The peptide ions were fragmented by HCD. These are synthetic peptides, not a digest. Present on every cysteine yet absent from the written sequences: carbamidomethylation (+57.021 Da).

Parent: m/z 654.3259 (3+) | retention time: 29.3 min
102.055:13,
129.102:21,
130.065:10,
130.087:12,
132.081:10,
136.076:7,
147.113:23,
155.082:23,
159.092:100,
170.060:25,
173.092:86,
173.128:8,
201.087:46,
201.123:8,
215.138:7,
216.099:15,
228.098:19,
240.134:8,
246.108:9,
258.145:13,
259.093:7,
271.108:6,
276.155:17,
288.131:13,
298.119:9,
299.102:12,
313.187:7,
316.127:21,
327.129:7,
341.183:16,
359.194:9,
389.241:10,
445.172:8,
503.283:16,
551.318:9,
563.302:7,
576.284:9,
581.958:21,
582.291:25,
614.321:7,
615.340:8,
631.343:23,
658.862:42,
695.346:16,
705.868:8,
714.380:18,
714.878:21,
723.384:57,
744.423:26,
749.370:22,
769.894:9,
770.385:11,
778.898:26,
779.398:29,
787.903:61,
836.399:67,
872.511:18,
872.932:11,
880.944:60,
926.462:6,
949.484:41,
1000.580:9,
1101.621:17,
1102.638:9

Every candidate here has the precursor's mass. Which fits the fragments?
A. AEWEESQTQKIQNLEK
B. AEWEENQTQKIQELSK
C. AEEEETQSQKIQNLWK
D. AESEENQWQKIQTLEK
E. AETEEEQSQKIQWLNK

A
The b and y ions that match come to 16 for A, 6 for B, 3 for C, 5 for D and 3 for E.

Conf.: near certain
Labelled peaks:
147.113 → y1
276.155 → y2
389.241 → y3
503.283 → y4
631.343 → y5
744.423 → y6
872.511 → y7
1000.580 → y8
1101.621 → y9
551.318 → y9(2+)
615.340 → y10(2+)
658.862 → y11(2+)
723.384 → y12(2+)
787.903 → y13(2+)
880.944 → y14(2+)
201.087 → b2
129.102 → y1-H2O
130.087 → y1-NH3
258.145 → y2-H2O
614.321 → y5-NH3
714.380 → y12-H2O(2+)
778.898 → y13-H2O(2+)
779.398 → y13-NH3(2+)
173.092 → a2
216.099 → int(SQ)
259.093 → int(EE)
298.119 → int(EW-H2O)
316.127 → int(EW)
445.172 → int(EWE)
102.055 → Imm-E
159.092 → Imm-W
714.878 → y12-H2O(2+) isotope